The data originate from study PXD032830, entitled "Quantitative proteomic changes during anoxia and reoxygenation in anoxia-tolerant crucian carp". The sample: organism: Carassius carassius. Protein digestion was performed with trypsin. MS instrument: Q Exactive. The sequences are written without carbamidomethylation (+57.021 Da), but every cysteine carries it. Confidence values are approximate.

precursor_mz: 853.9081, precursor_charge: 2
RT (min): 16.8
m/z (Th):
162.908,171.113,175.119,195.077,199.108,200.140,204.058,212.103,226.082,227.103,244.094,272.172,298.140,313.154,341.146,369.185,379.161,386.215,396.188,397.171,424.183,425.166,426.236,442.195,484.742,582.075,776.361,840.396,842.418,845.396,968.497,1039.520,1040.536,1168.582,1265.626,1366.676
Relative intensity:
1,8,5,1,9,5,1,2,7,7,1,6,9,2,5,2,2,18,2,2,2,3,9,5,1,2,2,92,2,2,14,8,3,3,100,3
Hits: {"[+42.0106]-SNPTPEAKPGNADNPR": 0.99}
Chemical formula: C70H111N23O27
Intensity explained: 94%
Bonds covered: 10 of 15
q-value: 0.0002
Neutral mass: 1705.802 Da
Annotation: 175.119 [y1], 272.172 [y2], 386.215 [y3], 840.396 [y8], 968.497 [y9], 1039.520 [y10], 1168.582 [y11], 1265.626 [y12], 1366.676 [y13], 244.094 [b2], 341.146 [b3], 442.195 [b4], 369.185 [y3-NH3], 226.082 [b2-H2O], 424.183 [b4-H2O], 425.166 [b4-NH3], 313.154 [a3], 845.396 [prec-NH3 2+], 171.113 [internal-PT-CO], 199.108 [internal-PT], 200.140 [internal-AK], 212.103 [internal-NP], 227.103 [internal-PE], 298.140 [internal-PEA], 426.236 [internal-PEAK]